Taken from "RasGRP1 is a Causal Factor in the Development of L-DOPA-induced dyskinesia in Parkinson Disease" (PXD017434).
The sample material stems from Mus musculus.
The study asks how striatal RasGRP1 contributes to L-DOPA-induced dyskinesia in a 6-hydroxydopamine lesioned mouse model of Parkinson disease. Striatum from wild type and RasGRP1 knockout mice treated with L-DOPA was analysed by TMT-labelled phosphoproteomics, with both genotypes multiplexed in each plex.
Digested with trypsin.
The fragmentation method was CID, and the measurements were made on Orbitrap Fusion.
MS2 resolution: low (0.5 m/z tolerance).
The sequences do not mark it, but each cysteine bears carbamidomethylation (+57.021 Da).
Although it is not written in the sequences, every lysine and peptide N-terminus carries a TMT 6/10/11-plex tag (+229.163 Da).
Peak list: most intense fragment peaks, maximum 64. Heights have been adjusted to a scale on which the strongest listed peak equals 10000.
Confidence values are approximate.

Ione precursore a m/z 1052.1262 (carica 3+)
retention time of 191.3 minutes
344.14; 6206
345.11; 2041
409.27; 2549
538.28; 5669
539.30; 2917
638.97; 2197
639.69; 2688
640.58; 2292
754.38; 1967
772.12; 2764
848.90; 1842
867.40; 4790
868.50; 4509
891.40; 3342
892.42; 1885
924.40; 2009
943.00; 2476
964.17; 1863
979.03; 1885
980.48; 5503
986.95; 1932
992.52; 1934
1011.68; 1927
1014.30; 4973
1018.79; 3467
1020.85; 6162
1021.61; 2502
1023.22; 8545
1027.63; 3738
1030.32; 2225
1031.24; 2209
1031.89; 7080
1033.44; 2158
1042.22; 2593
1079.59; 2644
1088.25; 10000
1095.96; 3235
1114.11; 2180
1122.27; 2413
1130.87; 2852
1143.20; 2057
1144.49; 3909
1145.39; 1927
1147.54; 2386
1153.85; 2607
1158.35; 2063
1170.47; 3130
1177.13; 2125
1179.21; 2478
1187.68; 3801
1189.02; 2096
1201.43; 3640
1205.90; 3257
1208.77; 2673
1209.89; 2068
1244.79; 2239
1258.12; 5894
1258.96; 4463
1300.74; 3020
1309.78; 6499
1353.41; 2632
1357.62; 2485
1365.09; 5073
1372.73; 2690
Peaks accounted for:
  409.27 y3
  867.40 y7
  980.48 y8
  1079.59 y9
  1357.62 y22^2
  344.14 b1
  1170.47 b8
  848.90 b12^2
  1088.25 b16^2
  1144.49 b17^2
  1147.54 y19-98^2
  1095.96 b17-98^2
  538.28 y4 or b3
Rank 1: NPPPQDYES(+79.97)DDESYEVLDLTEYAR (confidence 45%); NPPPQDYESDDES(+79.97)YEVLDLTEYAR (confidence 30%); NPPPQDY(+79.97)ESDDESYEVLDLTEYAR (confidence 10%)
Protein: FUN14 domain-containing protein 1 (Fundc1, Q9DB70) | Protein's organism: Mus musculus | Measured neutral mass: 3153.357 Da